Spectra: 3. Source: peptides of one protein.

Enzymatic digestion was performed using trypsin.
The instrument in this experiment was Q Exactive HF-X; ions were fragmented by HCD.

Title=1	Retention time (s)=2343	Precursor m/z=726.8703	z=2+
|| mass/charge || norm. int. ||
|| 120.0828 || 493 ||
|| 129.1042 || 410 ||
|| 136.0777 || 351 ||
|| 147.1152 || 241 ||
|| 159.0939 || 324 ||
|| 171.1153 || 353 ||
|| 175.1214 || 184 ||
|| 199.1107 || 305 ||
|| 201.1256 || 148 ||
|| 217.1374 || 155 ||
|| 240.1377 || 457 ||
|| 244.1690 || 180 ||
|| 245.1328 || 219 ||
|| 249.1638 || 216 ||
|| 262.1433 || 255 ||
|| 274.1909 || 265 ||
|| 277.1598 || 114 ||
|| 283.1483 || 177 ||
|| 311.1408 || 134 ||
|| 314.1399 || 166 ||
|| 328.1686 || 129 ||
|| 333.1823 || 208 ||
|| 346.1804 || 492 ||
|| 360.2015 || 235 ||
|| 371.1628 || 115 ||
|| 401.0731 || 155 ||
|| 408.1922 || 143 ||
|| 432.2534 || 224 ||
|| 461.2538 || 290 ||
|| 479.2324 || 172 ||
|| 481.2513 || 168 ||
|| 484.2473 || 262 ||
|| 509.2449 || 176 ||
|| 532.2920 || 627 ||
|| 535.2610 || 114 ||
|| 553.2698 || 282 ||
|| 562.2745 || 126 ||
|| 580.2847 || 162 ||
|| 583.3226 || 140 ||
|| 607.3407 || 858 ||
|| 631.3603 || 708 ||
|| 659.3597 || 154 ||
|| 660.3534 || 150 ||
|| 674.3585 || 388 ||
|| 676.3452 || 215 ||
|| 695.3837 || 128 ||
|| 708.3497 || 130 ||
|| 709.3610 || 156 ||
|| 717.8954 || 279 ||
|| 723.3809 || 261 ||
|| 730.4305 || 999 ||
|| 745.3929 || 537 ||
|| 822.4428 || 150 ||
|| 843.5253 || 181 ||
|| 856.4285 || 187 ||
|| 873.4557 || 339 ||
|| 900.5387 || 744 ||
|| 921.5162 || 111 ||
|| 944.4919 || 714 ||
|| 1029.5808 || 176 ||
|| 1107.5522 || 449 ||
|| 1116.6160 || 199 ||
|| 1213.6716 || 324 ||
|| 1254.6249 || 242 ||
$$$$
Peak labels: 120.08: imm F; 129.10: y1-H2O; 136.08: imm Y; 147.12: y1; 171.12: a2; 199.11: b2; 262.14: y2; 328.17: b3-H2O; 333.18: y3; 346.18: b3; 432.25: y4; 479.23: internal PFYA; 481.25: a4; 509.24: b4; 562.27: b5-H2O; 580.28: b5; 674.36: y7; 676.35: y13^2; 708.35: b6; 745.39: y8; 856.43: y9-NH3; 873.46: y9; 944.49: y10; 1107.55: y11; 1254.62: y12
Suggested sequence: TPFYAQAGGQVADK
Posterior probability: 99%

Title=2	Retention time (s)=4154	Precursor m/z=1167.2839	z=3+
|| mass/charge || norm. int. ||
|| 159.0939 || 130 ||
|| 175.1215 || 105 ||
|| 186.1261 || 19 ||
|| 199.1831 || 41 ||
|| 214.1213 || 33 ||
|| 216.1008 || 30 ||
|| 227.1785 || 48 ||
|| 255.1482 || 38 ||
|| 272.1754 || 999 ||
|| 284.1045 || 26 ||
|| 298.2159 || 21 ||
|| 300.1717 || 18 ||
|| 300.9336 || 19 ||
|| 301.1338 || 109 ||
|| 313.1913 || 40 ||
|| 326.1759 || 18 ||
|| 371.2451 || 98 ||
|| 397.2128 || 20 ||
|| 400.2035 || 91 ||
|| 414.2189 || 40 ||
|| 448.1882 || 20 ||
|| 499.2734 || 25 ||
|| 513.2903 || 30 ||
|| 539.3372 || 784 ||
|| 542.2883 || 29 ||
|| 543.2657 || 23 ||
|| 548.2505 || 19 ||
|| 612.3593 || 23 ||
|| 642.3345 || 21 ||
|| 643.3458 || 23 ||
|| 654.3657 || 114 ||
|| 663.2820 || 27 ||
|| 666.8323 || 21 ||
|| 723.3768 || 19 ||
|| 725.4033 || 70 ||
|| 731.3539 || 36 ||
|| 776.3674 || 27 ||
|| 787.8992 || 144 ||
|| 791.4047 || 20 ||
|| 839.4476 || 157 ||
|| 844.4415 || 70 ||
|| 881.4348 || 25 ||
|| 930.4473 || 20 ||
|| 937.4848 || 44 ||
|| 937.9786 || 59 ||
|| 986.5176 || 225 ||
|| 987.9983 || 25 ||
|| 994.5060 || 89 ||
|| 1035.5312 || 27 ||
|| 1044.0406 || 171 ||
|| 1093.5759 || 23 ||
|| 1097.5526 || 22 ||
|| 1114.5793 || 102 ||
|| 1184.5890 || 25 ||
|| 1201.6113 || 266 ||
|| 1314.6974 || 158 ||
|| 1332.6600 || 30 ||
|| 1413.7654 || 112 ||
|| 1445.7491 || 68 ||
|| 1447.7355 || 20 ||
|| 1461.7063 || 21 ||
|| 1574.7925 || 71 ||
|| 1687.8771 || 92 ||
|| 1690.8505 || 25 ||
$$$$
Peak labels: 159.09: imm W; 175.12: y1; 186.13: y3^2; 199.18: a2; 214.12: internal NV; 216.10: internal SQ; 227.18: b2; 255.15: y2-NH3; 272.18: y2; 298.22: b3; 301.13: internal WN; 313.19: internal NVV; 371.25: y3; 400.20: internal WNV; 414.22: internal IWN; 448.19: internal FNAD; 499.27: internal WNVV; 513.29: internal IWNV; 539.34: y5; 542.29: b5; 543.27: internal EIWN; 654.37: y6; 666.83: b11^2; 723.38: b12^2; 725.40: y7; 787.90: b13^2; 839.45: y8; 844.44: b14^2; 881.43: b8-NH3; 937.48: b15^2; 937.98: b15^2 13C; 986.52: y9; 994.51: b16^2; 1035.53: b17-NH3^2; 1044.04: b17^2; 1093.58: b18^2; 1097.55: y10-NH3; 1114.58: y10; 1184.59: y11-NH3; 1201.61: y11; 1314.70: y12; 1332.66: b11; 1413.77: y13; 1445.75: b12; 1574.79: b13; 1687.88: b14
Suggested sequence: LLAEDLENDRYIEIWNVVLSQFNADPAVPR
Posterior probability: 99%

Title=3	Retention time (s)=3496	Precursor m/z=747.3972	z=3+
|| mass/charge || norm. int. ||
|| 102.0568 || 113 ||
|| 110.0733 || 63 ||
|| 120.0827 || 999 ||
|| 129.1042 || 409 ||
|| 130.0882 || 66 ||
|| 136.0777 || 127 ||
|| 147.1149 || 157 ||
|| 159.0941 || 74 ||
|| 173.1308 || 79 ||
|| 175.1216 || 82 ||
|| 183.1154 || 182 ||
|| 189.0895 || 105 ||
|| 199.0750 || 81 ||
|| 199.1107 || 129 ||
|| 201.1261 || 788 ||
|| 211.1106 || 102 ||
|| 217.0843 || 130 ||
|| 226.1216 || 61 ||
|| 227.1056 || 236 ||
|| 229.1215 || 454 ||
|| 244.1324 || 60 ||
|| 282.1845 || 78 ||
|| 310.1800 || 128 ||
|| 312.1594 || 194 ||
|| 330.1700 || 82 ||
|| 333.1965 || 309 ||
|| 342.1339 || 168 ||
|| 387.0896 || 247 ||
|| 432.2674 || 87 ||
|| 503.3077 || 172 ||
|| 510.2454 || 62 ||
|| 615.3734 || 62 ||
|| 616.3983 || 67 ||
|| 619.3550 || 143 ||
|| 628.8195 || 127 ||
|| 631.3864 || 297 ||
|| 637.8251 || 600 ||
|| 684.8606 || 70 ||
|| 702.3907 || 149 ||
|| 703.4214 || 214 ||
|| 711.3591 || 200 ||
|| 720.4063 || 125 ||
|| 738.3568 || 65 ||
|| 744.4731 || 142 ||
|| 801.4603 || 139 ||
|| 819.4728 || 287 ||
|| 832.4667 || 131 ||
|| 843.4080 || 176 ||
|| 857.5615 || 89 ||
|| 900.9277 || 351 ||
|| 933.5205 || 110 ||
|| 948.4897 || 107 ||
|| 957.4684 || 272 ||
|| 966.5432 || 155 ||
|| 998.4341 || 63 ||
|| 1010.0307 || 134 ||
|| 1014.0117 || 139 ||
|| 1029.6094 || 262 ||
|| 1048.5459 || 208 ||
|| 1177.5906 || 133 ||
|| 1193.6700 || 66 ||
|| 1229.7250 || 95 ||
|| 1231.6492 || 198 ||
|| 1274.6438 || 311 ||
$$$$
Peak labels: 102.06: imm E; 120.08: imm F; 129.10: y1-H2O; 130.09: y1-NH3; 136.08: imm Y; 147.11: y1; 159.09: imm W; 173.13: internal VT-CO; 183.12: internal VT-H2O; 189.09: internal DT-CO; 199.08: internal DT-H2O; 201.13: internal VT; 217.08: internal DT; 226.12: b2-H2O; 227.11: b2-NH3; 244.13: b2; 310.18: b5^2; 312.16: internal ESI-H2O; 330.17: internal ESI; 333.20: y2; 342.13: internal PED; 432.27: y3; 503.31: y4; 619.36: b5; 628.82: y11-H2O^2; 637.83: y11^2; 702.39: b6-H2O; 703.42: y6; 711.36: y12^2; 720.41: b6; 801.46: b7-H2O; 819.47: b7; 832.47: y7; 933.52: y8; 966.54: b8; 1048.55: y9; 1177.59: y10; 1274.64: y11
Suggested sequence: DKLYVTVFPEDTESIAVWK
Posterior probability: 99%
Looks chimeric with: EVVESYKMPEEETGFSLGDLLGADKLK, 4+, precursor 746.89. Ions: 229.12: b2; 631.39: y6; 744.47: y7; 857.56: y8; 1029.61: y10; 1229.73: y12

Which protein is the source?
Alanine--tRNA ligase (alaS, A0A1D2KAI1, Brochothrix thermosphacta).

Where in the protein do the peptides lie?
DKLYVTVFPEDTESIAVWK (123-141), LLAEDLENDRYIEIWNVVLSQFNADPAVPR (188-217), TPFYAQAGGQVADK (501-514).

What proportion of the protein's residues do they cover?
63 of the 881 residues, or 7%.